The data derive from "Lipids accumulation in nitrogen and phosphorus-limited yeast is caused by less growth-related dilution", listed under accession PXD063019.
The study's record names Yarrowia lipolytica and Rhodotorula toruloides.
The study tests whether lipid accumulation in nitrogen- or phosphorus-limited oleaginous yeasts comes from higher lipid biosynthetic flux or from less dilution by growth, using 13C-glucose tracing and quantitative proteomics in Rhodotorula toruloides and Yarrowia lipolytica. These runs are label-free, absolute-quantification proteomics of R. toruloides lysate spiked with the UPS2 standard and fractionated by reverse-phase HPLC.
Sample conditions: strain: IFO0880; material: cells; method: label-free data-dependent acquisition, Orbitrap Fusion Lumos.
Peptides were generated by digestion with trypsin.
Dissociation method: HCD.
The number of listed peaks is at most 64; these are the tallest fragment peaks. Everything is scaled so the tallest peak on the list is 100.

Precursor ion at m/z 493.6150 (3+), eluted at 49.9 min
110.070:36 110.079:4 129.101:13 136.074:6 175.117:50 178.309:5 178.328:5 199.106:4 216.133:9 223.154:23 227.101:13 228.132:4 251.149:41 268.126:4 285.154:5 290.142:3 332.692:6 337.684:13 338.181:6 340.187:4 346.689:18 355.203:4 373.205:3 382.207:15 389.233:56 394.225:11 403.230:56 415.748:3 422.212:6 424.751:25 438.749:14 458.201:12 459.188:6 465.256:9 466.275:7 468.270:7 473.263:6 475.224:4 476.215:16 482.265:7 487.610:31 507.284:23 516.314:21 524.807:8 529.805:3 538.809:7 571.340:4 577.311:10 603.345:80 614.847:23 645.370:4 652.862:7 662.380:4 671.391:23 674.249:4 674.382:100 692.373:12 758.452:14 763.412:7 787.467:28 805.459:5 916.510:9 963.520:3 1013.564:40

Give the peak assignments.
y_6 at 674.382, y_5 at 603.345, y_3 at 403.230, y_1 at 175.117, b_2 at 251.149, y_9 at 1013.564, immonium H at 110.070, prec-H2O+++ at 487.610, y_7 at 787.467, y_12++ at 671.391, y_9++ at 507.284, a_2 at 223.154, y_11++ at 614.847, y_4 at 516.314, b_6++ at 346.689, b_8++ at 438.749, b_6-H2O++ at 337.684, internal PE at 227.101, b_6 at 692.373, b_7-H2O++ at 394.225, internal SK at 216.133, y_8 at 916.510, b_12++ at 652.862, b_4 at 466.275, b_10++ at 538.809, b_9++ at 482.265, b_3 at 338.181, b_9-H2O++ at 473.263, b_7 at 805.459, y_12-H2O++ at 662.380, y_10++ at 571.340, internal PE-CO at 199.106, internal PEI at 340.187, y_2 at 290.142, b_9 at 963.520, b_10-H2O++ at 529.805

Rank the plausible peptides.
HLSKPEIASLIDR
Conf.: firm, 99%